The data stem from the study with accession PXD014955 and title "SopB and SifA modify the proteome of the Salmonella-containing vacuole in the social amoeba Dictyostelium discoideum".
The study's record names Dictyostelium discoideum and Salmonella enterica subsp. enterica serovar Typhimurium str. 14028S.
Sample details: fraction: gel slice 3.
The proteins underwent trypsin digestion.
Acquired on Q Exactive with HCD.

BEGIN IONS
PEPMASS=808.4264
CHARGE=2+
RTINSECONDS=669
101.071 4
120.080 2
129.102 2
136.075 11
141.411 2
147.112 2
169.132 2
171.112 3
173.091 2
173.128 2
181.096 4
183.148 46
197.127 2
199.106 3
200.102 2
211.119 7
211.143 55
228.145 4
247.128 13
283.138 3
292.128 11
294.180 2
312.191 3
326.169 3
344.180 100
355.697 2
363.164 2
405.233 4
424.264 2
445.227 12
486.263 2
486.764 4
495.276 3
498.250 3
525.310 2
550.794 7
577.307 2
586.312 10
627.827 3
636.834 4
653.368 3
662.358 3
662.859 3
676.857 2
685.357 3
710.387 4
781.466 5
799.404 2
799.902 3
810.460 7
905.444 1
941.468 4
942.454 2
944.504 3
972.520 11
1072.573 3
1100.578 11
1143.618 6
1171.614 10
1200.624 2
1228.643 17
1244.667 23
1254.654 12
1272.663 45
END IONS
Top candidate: ARPVTQGVYQATPLD
Assignment confidence: very strong
Formula: C71H114N20O23
Monoisotopic mass: 1614.8366 Da
Share of listed intensity explained: 86%
Bond coverage: 11 of 14
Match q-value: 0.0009
From protein: Bifunctional protein argC, mitochondrial (argC, Q54M18)
Order taken from the database: A1-R2, P3-V4, L14-D15
Fragment ions: 101.07 Imm-Q, 136.08 Imm-Y, 169.13 PV-CO internal, 171.11 TP-CO internal, 173.09 AT internal, 181.10 TP-H2O internal, 183.15 PL-CO internal, 197.13 PV internal, 199.11 TP internal, 200.10 QA internal, 211.12 b2-NH3, 211.14 PL internal, 228.15 b2, 247.13 y2, 292.13 YQ internal, 294.18 TPL-H2O internal, 312.19 TPL internal, 326.17 y3-H2O, 344.18 y3, 355.70 b7^2, 363.16 YQA internal, 405.23 b8^2, 424.26 b4, 445.23 y4, 486.76 b9^2, 498.25 y5-H2O, 525.31 b5, 550.79 b10^2, 577.31 b11-H2O^2, 586.31 b11^2, 627.83 b12-H2O^2, 636.83 b12^2, 653.37 b6, 685.36 b13^2, 710.39 b7, 799.90 parent-NH3^2, 972.52 b9, 1100.58 b10, 1143.62 a11, 1171.61 b11, 1244.67 a12, 1254.65 b12-H2O, 1272.66 b12